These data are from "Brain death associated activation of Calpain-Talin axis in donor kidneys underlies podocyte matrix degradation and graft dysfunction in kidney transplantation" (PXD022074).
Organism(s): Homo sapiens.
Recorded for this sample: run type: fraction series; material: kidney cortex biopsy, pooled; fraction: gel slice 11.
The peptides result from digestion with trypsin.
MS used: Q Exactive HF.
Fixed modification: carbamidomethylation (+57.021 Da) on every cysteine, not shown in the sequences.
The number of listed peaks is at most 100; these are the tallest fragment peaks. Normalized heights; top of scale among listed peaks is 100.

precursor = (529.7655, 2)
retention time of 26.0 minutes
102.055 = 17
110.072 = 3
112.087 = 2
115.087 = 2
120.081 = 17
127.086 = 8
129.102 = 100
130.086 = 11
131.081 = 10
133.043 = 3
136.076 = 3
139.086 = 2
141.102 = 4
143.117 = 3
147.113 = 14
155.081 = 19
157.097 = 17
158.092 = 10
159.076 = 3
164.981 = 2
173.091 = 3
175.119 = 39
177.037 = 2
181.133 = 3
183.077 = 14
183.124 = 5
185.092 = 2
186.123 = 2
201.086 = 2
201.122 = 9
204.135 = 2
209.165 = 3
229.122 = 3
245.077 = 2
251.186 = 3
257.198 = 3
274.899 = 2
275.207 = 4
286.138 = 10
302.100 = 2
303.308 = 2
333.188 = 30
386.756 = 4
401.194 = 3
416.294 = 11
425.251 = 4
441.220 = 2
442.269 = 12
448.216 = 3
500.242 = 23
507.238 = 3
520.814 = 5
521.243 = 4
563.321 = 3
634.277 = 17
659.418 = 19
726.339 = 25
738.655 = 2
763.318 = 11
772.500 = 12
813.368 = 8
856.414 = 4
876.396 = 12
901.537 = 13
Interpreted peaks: E immonium 102.055 | R-NH3 immonium 112.087 | y1-NH3 158.092 | y1 175.119 | b1 183.124 | int(GED) 302.100 | y3 333.188 | b3 425.251 | y4 448.216 | p-NH3^2 521.243 | y6 634.277 | b6 726.339 | y7 763.318 | b7 813.368 | y8 876.396
Matches:
1. (+26.02)-RLEGEDSAR (confidence 85%)
Calculated mass: 1057.5152 Da
Precursor mass error: +1.1 ppm
Share of listed intensity explained: 32%
Bond coverage: 7 of 8
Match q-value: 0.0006
Species: Homo sapiens
Order not fixed by the main ion series: G4-E5